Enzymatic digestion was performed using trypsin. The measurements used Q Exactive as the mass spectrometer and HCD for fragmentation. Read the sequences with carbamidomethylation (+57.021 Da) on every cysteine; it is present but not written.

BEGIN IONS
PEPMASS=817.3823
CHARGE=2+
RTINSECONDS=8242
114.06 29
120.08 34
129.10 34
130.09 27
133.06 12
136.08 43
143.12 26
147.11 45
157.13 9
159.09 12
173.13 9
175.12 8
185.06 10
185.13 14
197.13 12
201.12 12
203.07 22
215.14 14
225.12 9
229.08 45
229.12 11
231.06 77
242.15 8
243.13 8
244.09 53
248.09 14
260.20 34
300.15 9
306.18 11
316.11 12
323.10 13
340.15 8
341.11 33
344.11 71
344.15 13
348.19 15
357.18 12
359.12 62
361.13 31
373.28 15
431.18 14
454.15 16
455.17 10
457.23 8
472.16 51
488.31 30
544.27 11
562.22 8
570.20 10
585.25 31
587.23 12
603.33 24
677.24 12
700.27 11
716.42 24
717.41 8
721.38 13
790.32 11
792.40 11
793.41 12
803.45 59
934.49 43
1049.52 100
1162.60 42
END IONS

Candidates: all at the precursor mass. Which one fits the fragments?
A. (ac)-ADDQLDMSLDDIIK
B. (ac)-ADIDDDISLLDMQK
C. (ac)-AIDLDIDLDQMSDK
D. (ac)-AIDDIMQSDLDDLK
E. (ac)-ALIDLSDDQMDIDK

The answer is A. Matched fragment ions of the b and y series: 16 for A, 3 for B, 2 for C, 4 for D and 2 for E.

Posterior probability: 99%
Peak annotations: 114.06 (b1) | 129.10 (y1-H2O) | 130.09 (y1-NH3) | 147.11 (y1) | 173.13 (int SL-CO) | 201.12 (int SL) | 203.07 (int DD-CO) | 229.08 (b2) | 229.12 (int LD) | 231.06 (int DD) | 242.15 (int QL) | 244.09 (int DQ) | 260.20 (y2) | 316.11 (a3) | 344.11 (b3) | 344.15 (int LDD) | 357.18 (int DQL) | 359.12 (int DDQ) | 373.28 (y3) | 431.18 (int SLDD) | 454.15 (b4-H2O) | 457.23 (int LDDI) | 472.16 (b4) | 488.31 (y4) | 585.25 (b5) | 603.33 (y5) | 700.27 (b6) | 716.42 (y6) | 803.45 (y7) | 934.49 (y8) | 1049.52 (y9) | 1162.60 (y10)